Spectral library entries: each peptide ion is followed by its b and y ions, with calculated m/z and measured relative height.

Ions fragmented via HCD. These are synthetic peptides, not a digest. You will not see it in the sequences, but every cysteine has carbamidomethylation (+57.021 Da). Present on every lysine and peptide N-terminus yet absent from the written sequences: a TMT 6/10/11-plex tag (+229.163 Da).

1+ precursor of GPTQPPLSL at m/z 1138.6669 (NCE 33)
613.351(100) "b(4)" | 526.324(65) "y(5)" | 485.292(18) "b(3)" | 287.192(9) "b(1)" | 429.271(6) "y(4)" | 710.403(6) "b(5)" | 920.540(6) "b(7)" | 1007.572(5) "b(8)"
384.244(2) "b(2)" | 852.483(2) "y(8)"

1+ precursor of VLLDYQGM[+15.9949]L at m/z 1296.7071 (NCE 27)
670.434(100) "b(4)" | 961.556(63) "b(6)" | 833.497(41) "b(5)" | 555.407(36) "b(3)" | 442.323(26) "b(2)" | 1018.577(22) "b(7)" | 1165.612(21) "b(8)" | 329.239(19) "b(1)"
968.476(7) "y(8)" | 464.217(2) "y(4)" | 627.281(2) "y(5)" | 855.392(2) "y(7)" | 336.159(1) "y(3)" | 742.308(1) "y(6)"

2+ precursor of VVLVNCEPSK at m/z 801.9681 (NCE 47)
329.239(100) "b(1)" | 428.307(78) "b(2)" | 541.391(39) "b(3)" | 560.361(31) "y(3)" | 376.276(18) "y(1)" | 463.308(9) "y(2)" | 640.460(9) "b(4)" | 754.502(5) "b(5)"
689.403(2) "y(4)" | 849.434(2) "y(5)" | 963.477(1) "y(6)"